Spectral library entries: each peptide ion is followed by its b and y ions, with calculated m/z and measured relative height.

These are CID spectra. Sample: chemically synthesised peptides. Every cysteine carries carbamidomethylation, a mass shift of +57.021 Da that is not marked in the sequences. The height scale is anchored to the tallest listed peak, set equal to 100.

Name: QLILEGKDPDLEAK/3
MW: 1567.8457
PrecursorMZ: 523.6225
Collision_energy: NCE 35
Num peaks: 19
218.150 10 y2
242.150 3 b2
336.682 10 y6²⁺
355.234 1 b3
394.195 5 y7²⁺
449.256 1 b8²⁺
458.243 1 y8²⁺
460.277 8 y4
486.753 100 y9²⁺
551.275 19 y10²⁺
555.295 1 b10²⁺
575.304 1 y5
597.361 3 b5
607.817 18 y11²⁺
664.359 14 y12²⁺
672.356 15 y6
676.359 5 b12²⁺
711.877 3 b13²⁺
787.383 6 y7

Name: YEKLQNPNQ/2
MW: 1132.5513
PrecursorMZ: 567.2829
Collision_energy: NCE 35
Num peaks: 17
261.119 8 y2
293.113 22 b2
358.172 100 y3
421.208 11 b3
437.227 3 b7²⁺
472.215 96 y4
485.751 8 y8²⁺
494.248 6 b8²⁺
534.292 17 b4
600.274 13 y5
662.351 87 b5
713.358 14 y6
776.394 86 b6
841.453 42 y7
873.446 3 b7
970.495 5 y8
987.489 17 b8

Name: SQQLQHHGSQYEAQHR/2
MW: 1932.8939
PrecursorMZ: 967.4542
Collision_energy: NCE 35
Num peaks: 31
312.178 5 y2
344.156 3 b3
440.236 8 y3
457.241 5 b4
509.739 2 y8²⁺
511.274 22 y4
585.299 3 b5
640.316 9 y5
675.308 7 y11²⁺
722.358 29 b6
739.338 2 y12²⁺
795.880 13 y13²⁺
803.379 15 y6
811.869 4 b14²⁺
859.417 42 b7
880.398 2 b15²⁺
916.438 5 b8
931.438 6 y7
1003.470 5 b9
1018.470 14 y8
1075.492 100 y9
1131.529 3 b10
1212.550 87 y10
1294.592 10 b11
1349.609 44 y11
1423.635 24 b12
1477.668 16 y12
1494.672 8 b13
1590.752 2 y13
1622.731 10 b14
1759.790 25 b15

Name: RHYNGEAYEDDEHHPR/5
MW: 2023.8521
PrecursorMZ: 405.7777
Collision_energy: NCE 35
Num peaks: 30
136.589 25 y2²⁺
137.082 2 y3³⁺
175.119 2 y1
264.125 1 y6³⁺
272.172 3 y2
273.648 2 y4²⁺
286.140 2 b4²⁺
294.167 3 b2
302.467 8 y7³⁺
314.651 3 b5²⁺
331.151 1 b8³⁺
338.170 4 y5²⁺
345.481 3 y8³⁺
374.165 7 b9³⁺
379.172 23 b6²⁺
395.683 9 y6²⁺
399.836 2 y9³⁺
409.231 1 y3
414.691 100 b7²⁺
423.515 2 y10³⁺
453.197 81 y7²⁺
457.231 4 b3
496.223 19 b8²⁺
517.718 38 y8²⁺
523.550 4 y13³⁺
560.744 6 b9²⁺
571.274 2 b4
599.250 5 y9²⁺
634.768 1 y10²⁺
828.375 4 b7

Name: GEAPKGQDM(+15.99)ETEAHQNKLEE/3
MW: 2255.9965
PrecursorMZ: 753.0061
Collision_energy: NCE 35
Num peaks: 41
258.108 9 b3
277.103 11 y2
355.161 3 b4
390.187 6 y3
449.225 23 y7²⁺
465.703 6 b9²⁺
483.256 3 b5
484.743 23 y8²⁺
518.282 17 y4
530.224 6 b10²⁺
540.278 9 b6
549.265 6 y9²⁺
580.748 11 b11²⁺
599.789 40 y10²⁺
632.325 43 y5
645.269 11 b12²⁺
664.310 20 y11²⁺
668.336 34 b7
680.788 14 b13²⁺
737.828 31 y12²⁺
760.384 11 y6
783.363 46 b8
795.341 6 y13²⁺
813.347 34 b15²⁺
859.370 3 y14²⁺
870.368 40 b16²⁺
887.881 63 y15²⁺
897.442 46 y7
930.399 9 b9
934.416 91 b17²⁺
951.929 17 y16²⁺
968.480 40 y8
990.958 100 b18²⁺
1000.455 66 y17²⁺
1035.974 17 y18²⁺
1055.479 26 b19²⁺
1059.441 17 b10
1097.522 11 y9
1198.570 6 y10
1289.531 11 b12
1360.568 9 b13